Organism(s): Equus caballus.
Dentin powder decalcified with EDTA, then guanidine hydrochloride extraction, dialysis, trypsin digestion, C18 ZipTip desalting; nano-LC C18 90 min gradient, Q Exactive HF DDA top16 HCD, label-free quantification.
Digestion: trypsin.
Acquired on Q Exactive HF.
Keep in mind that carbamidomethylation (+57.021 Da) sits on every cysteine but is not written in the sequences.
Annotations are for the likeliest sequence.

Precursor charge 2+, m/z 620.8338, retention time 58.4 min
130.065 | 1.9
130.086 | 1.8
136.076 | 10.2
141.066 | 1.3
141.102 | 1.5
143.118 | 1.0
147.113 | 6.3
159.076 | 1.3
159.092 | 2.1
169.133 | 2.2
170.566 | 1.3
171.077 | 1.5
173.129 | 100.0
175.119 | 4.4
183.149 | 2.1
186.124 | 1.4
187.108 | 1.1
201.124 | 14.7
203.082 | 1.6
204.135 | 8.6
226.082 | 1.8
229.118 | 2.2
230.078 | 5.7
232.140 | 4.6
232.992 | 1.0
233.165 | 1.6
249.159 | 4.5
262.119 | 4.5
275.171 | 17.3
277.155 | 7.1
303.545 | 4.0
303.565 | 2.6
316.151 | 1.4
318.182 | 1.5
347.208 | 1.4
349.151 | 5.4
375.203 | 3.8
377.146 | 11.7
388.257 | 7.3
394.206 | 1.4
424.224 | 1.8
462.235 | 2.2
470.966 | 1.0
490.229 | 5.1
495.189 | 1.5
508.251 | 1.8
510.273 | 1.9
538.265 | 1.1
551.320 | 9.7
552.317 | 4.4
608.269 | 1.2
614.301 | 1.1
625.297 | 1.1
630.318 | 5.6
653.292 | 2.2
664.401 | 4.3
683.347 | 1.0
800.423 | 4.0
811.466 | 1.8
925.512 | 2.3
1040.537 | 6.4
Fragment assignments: 130.086: y_1-NH3, 136.076: immonium Y, 147.113: y_1, 173.129: a_2, 186.124: y_2-H2O, 187.108: y_2-NH3, 201.124: b_2, 204.135: y_2, 229.118: internal-LD, 230.078: internal-DGG, 249.159: internal-IY-CO, 262.119: internal-GGF, 275.171: y_3, 277.155: internal-IY, 316.151: b_3, 318.182: internal-GFI, 375.203: internal-GGFI, 377.146: internal-DGGF, 388.257: y_4, 424.224: internal-FIY, 551.320: y_5, 664.401: y_6, 811.466: y_7, 925.512: y_9, 1040.537: y_10
Top hit: SLDGGFIYIAGK
Confidence: 99%
Theoretical neutral mass: 1239.6499 Da | Error: +2.5 ppm | Bonds covered: 9 of 11 | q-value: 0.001 | Specificity: one end was not made by the enzyme | Order not fixed by the main ion series: S1-L2